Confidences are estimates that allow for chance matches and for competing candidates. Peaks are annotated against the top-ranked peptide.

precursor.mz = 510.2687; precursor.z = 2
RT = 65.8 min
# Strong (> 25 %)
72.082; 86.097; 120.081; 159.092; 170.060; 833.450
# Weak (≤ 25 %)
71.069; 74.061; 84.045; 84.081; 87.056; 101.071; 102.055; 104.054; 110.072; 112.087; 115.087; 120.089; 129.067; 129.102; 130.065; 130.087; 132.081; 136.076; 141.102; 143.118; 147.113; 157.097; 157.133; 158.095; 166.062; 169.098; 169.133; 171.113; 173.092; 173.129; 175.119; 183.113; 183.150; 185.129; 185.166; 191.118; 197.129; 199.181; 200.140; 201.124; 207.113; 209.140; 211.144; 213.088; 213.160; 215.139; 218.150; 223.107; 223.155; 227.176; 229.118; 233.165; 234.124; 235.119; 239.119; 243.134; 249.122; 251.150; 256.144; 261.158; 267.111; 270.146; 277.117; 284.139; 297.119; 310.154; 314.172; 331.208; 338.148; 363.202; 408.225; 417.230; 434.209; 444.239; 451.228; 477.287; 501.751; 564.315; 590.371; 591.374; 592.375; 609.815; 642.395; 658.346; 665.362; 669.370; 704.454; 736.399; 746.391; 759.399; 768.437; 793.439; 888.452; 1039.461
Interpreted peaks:
ion	m/z
y1 +R	175.119
y3 +FE	451.228
y4 +L	564.315
y5 +T	665.362
y6 +A	736.399
y7 +P	833.450
y7^2+	417.230
b2 +WP	284.139
y1-NH3	158.095
y7-H2O^2+	408.225
a2	256.144
precursor-NH3^2+	501.751
internal PA-CO	141.102
internal PA	169.098
internal AT	173.092
internal TL-H2O	197.129
internal TL	215.139
internal LF-CO	233.165
internal FE-CO	249.122
internal LF	261.158
internal PAT	270.146
internal FE	277.117
imm. T	74.061
imm. E-H2O	84.045
imm. L/I	86.097
imm. E	102.055
imm. R-NH3	112.087
imm. F	120.081
imm. W	159.092
Best match: WPATLFER, near certain
Molecular formula: C49H70N12O12
Precursor mass error: -0.8 ppm
Bond coverage: 6 of 7
Protein: Alpha-1,4 glucan phosphorylase (glgP, Q1D055)
Location: 388-395
Measured neutral mass: 1018.523 Da

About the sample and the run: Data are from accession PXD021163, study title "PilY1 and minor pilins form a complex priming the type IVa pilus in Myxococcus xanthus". The analysed material came from Myxococcus xanthus DK 1622. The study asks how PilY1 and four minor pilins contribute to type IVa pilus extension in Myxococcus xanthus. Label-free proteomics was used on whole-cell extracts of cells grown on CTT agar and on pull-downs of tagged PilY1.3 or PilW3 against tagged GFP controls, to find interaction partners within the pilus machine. Recorded for this sample: strain: DK1622 derivative. Peptides were produced with trypsin as the protease. Data were collected on Q Exactive.